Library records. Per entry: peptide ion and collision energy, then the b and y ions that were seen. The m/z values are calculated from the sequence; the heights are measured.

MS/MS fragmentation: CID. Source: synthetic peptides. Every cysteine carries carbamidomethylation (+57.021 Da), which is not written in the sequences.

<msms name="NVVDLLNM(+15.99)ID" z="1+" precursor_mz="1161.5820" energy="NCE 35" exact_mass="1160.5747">
<productMz>394.16 428.21 508.21 541.30 621.29 654.38 734.38 768.43 849.40 915.46 948.47 1028.54 1047.54</productMz>
<rel_int>12 25 87 62 87 175 87 100 112 699 137 999 25</rel_int>
<ion>"y3" "b4" "y4" "b5" "y5" "b6" "y6" "b7" "y7" "b8" "y8" "b9" "y9"</ion>
</msms>

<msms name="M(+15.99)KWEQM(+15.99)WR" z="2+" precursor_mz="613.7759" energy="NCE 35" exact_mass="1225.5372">
<productMz>276.14 361.20 462.22 508.23 540.26 591.26 636.29 765.33 951.41</productMz>
<rel_int>250 100 250 150 100 200 300 549 999</rel_int>
<ion>"b2" "y2" "b3" "y3" "y7²⁺" "b4" "y4" "y5" "y6"</ion>
</msms>

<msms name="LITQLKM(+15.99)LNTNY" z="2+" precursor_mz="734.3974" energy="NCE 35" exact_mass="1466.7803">
<productMz>227.18 296.12 328.22 397.17 456.28 506.76 511.21 536.32 569.37 570.79 586.84 621.31 624.30 643.86 677.86 697.46 771.33 844.50 899.43 957.58 1012.51 1071.62 1140.57 1172.67 1241.62 1286.71</productMz>
<rel_int>54 175 67 351 135 40 310 149 513 162 189 729 81 999 67 175 95 95 432 837 135 675 108 351 122 27</rel_int>
<ion>"b2" "y2" "b3" "y3" "b4" "y8²⁺" "y4" "b9²⁺" "b5" "y9²⁺" "b10²⁺" "y10²⁺" "y5" "b11²⁺" "y11²⁺" "b6" "y6" "b7" "y7" "b8" "y8" "b9" "y9" "b10" "y10" "b11"</ion>
</msms>

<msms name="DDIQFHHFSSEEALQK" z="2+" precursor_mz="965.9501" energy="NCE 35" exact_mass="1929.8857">
<productMz>344.15 388.26 459.29 472.20 564.25 588.34 619.27 656.82 672.29 717.38 730.35 736.81 756.33 772.33 794.38 804.41 828.87 850.92 891.44 892.90 893.39 908.44 1038.51 1040.46 1127.49 1175.57 1214.52 1312.63 1343.57 1459.70 1472.61 1543.64 1656.73 1784.79</productMz>
<rel_int>20 40 70 30 20 90 70 40 40 40 100 190 220 559 50 70 240 999 260 260 400 360 370 170 70 470 10 290 100 100 150 110 210 20</rel_int>
<ion>"b3" "y3" "y4" "b4" "b9²⁺" "y5" "b5" "y11²⁺" "b11²⁺" "y6" "y12²⁺" "b12²⁺" "b6" "b13²⁺" "y13²⁺" "y7" "b14²⁺" "y14²⁺" "y8" "b15²⁺" "b7" "y15²⁺" "y9" "b8" "b9" "y10" "b10" "y11" "b11" "y12" "b12" "b13" "b14" "b15"</ion>
</msms>

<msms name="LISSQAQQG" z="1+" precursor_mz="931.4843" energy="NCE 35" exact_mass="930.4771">
<productMz>314.21 332.16 403.19 529.30 531.25 600.34 618.28 705.32 728.39 818.40 856.45</productMz>
<rel_int>40 30 30 150 50 230 140 390 480 20 999</rel_int>
<ion>"b3" "y3" "y4" "b5" "y5" "b6" "y6" "y7" "b7" "y8" "b8"</ion>
</msms>

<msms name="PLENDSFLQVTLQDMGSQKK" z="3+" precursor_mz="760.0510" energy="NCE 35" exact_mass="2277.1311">
<productMz>340.19 454.23 461.23 490.30 517.77 547.32 568.29 569.26 617.83 656.29 678.36 681.86 738.40 793.39 803.36 811.93 855.45 912.96 916.44 921.45 969.98 1034.53 1044.50 1066.52 1091.05 1135.58 1143.57 1234.65 1244.62</productMz>
<rel_int>80 20 20 20 30 50 30 80 30 30 110 40 110 110 60 80 210 150 40 90 310 999 60 50 210 110 40 40 20</rel_int>
<ion>"b3" "b4" "y8²⁺" "y4" "y9²⁺" "y5" "y10²⁺" "b5" "y11²⁺" "b6" "y6" "y12²⁺" "y13²⁺" "y7" "b7" "y14²⁺" "y15²⁺" "y16²⁺" "b8" "y8" "y17²⁺" "y9" "b9" "b19²⁺" "y19²⁺" "y10" "b10" "y11" "b11"</ion>
</msms>